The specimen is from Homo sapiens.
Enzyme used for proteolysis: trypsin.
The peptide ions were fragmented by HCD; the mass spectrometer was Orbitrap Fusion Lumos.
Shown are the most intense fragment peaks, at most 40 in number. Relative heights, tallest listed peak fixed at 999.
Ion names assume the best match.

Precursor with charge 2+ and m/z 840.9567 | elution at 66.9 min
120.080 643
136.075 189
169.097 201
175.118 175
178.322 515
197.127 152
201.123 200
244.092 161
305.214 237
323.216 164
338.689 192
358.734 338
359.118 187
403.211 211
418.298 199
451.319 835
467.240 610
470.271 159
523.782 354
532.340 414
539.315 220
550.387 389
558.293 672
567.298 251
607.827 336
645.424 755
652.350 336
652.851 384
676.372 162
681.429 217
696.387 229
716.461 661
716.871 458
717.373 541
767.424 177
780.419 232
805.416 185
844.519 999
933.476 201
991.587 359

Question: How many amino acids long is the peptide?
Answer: The peptide is 12 residues long.

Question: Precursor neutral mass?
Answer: (m/z − 1.00728) × 2 = 1679.899 Da.

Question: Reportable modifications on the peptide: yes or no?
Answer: Reportable modification: yes; a TMTpro tag on the N-terminus.

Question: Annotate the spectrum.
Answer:
b1 418.298
b2 532.340
b3 645.424
b4 716.461
b5 844.519
b6 991.587
y2-H2O 201.123
internal-NED 359.118
immonium F 120.080
cleaved tag 305.214

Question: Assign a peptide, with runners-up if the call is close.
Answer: (+304.21)-LNLAQFLNEDLS
Estimated confidence: 0.98

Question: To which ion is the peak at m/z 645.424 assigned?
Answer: The peak at m/z 645.424 comes from b3, that is, the first 3 residues (LNL), charge 1+.

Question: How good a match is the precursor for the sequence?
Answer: Referenced to the computed m/z of 840.9600, the error is -4.0 ppm.